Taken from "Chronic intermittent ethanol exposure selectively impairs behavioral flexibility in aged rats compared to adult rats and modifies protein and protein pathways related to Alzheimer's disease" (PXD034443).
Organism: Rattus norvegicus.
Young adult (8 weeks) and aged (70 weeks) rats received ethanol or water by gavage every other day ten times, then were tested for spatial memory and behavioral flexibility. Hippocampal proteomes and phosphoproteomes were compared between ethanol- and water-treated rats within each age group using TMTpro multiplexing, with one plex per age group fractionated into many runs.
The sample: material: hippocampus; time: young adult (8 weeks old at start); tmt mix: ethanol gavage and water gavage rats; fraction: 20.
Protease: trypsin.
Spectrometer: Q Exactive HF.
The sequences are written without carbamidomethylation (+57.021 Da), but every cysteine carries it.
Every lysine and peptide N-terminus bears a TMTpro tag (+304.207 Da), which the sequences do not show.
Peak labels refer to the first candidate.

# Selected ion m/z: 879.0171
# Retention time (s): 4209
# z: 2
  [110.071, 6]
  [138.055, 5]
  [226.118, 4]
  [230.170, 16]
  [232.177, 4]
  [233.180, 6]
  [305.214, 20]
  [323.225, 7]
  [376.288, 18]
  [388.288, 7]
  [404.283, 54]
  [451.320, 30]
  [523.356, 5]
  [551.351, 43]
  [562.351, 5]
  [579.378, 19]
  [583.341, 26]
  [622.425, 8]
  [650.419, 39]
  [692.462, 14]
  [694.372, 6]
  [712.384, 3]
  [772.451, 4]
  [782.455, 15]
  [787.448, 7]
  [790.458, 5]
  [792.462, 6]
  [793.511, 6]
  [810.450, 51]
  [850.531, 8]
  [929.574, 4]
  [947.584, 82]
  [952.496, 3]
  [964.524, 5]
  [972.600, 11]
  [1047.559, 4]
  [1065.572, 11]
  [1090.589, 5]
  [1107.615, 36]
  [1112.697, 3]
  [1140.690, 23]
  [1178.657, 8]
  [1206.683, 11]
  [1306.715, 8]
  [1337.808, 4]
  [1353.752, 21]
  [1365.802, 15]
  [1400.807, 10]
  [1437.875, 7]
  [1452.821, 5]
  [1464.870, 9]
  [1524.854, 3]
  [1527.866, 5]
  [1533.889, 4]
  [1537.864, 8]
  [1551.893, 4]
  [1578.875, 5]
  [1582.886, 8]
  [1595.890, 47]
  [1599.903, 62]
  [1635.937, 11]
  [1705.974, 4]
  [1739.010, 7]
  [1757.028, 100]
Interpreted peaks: 451.320 [y1], 579.378 [y2], 692.462 [y3], 793.511 [y4], 850.531 [y5], 947.584 [y6], 1107.615 [y7], 1206.683 [y8], 1353.752 [y9], 404.283 [b1], 551.351 [b2], 650.419 [b3], 810.450 [b4], 964.524 [b6], 1065.572 [b7], 1178.657 [b8], 1306.715 [b9], 562.351 [y2-NH3], 929.574 [y6-H2O], 1090.589 [y7-NH3], 1047.559 [b7-H2O], 376.288 [a1], 523.356 [a2], 622.425 [a3], 782.455 [a4], 1757.028 [precursor], 305.214 [cleaved tag]
Proposed sequence: VFVCPGTLQK, probability 0.99
Modified residues: only the fixed ones
Explained intensity: 63%
Backbone bonds with an ion: 9 of 9
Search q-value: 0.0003
Species: Rattus norvegicus
Observed mass: 1756.020 Da